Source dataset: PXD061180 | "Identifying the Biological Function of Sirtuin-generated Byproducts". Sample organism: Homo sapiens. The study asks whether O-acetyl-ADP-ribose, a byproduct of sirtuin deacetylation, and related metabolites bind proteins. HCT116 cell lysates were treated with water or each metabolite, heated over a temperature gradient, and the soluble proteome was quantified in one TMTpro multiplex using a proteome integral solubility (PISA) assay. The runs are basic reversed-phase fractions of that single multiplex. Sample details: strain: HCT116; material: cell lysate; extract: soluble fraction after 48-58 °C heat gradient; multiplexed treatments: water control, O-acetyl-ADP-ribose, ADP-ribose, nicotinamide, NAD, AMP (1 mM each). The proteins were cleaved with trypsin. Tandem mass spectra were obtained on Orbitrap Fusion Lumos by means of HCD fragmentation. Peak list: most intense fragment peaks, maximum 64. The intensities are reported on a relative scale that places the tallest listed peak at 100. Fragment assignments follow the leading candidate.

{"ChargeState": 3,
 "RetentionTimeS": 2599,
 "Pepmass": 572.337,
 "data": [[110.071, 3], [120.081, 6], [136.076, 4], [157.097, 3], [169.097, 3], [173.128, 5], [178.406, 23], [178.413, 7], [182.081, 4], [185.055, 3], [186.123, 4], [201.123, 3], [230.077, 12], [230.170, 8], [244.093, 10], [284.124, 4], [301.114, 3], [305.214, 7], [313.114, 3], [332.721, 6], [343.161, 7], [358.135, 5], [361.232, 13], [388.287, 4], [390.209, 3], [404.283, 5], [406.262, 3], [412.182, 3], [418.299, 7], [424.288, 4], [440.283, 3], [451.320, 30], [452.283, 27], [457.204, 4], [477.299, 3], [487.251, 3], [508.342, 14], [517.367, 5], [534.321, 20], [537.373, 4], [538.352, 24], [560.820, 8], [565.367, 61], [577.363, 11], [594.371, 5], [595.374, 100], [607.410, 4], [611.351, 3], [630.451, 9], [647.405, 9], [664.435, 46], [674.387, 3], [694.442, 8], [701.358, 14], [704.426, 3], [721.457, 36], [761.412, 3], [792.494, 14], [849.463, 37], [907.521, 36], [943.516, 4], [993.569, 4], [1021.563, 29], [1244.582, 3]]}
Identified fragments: F immonium (120.08), int(VG) (157.10), int(DN) (230.08), int(GAD) (244.09), int(ADN) (301.11), intact tag (305.21), int(VGAD) (343.16), int(GADN) (358.14), a1 (424.29), y1 (451.32), b1 (452.28), a2 (537.37), y2 (538.35), b2 (565.37), y3-H2O (577.36), y3 (595.37), b3 (664.44), y4 (694.44), b4 (721.46), b5 (792.49), b6 (907.52), a7 (993.57), b7 (1021.56)
ID: (+304.21)-FIVGADNVGSK(+304.21) (very high, 99%)
Intensity explained: 64%
Backbone bonds with an ion: 10 of 10